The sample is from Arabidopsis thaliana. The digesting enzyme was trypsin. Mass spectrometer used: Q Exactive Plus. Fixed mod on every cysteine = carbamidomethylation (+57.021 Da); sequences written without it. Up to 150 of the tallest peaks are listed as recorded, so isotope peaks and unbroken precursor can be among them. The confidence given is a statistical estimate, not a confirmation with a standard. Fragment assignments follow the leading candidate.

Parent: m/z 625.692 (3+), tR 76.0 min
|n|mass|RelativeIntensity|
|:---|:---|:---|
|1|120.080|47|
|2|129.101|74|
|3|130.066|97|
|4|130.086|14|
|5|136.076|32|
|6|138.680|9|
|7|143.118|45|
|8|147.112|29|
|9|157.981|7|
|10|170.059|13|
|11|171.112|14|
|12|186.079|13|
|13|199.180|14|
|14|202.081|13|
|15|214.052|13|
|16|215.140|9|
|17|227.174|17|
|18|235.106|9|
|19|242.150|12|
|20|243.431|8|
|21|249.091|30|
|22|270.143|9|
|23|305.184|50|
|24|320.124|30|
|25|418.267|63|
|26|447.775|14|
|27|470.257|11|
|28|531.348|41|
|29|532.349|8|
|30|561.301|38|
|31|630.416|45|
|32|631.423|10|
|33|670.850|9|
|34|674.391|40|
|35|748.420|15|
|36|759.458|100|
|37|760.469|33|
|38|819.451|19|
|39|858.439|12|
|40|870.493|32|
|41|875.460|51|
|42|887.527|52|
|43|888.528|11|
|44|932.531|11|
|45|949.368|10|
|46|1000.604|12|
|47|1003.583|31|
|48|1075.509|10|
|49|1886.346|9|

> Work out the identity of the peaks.
  147.112 y1
  305.184 y3
  418.267 y4
  531.348 y5
  630.416 y6
  759.458 y7
  887.527 y8
  1000.604 y9
  171.112 b2
  561.301 b5
  674.391 b6
  875.460 b8
  129.101 y1-H2O
  130.086 y1-NH3
  870.493 y8-NH3
  858.439 b8-NH3
  143.118 a2
  199.180 IL-CO internal
  202.081 SN internal
  227.174 IL internal
  242.150 LQ internal
  470.257 LQEV internal
  120.080 imm. F
  532.349 y5 M+1
  631.423 y6 M+1
  888.528 y8 M+1

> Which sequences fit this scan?
GLKDFLSNLQEVILGTK, 0.99

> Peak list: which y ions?
y1, y3, y4, y5, y6, y7, y8 and y9.

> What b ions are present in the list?
b2, b5, b6 and b8.

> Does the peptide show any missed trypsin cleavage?
After K3; 1 in total.